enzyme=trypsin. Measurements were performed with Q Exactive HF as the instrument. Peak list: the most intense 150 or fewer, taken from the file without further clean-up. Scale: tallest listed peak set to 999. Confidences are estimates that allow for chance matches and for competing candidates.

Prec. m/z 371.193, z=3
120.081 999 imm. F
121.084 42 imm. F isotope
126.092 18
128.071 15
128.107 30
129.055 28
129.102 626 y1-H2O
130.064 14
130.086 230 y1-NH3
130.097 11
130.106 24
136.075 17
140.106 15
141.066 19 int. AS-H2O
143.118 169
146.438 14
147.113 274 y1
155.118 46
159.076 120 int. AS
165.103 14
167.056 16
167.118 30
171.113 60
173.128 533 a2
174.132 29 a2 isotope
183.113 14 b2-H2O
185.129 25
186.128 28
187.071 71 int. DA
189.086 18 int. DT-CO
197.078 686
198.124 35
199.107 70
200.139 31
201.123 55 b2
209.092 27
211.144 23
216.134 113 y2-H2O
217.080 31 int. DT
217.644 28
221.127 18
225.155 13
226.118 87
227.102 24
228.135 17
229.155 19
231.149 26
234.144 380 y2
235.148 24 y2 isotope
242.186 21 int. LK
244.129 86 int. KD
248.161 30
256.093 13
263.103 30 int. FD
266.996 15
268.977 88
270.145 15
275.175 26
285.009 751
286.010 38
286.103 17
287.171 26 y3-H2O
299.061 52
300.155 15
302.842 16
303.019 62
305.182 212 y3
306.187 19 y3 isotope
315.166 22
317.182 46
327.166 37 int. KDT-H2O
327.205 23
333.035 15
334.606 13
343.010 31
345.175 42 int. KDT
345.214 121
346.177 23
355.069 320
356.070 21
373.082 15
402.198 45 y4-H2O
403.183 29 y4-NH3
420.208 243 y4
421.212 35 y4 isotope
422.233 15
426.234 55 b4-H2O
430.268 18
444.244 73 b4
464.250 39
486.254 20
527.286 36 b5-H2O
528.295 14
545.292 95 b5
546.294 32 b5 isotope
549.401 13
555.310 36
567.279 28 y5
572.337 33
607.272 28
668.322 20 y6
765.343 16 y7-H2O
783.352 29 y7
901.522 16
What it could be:
1) SLKDTFDASK (99%)
Modifications: none | Calculated monoisotopic mass: 1110.5557 Da | Explained intensity: 56% | Cleavages seen: 8 of 9 | Protein match: Calponin-homology (CH) domain-containing protein (PROFUN_04164, A0A2P6NVT1) | Measured neutral mass: 1110.557 Da | Cleavage: one end was not made by the enzyme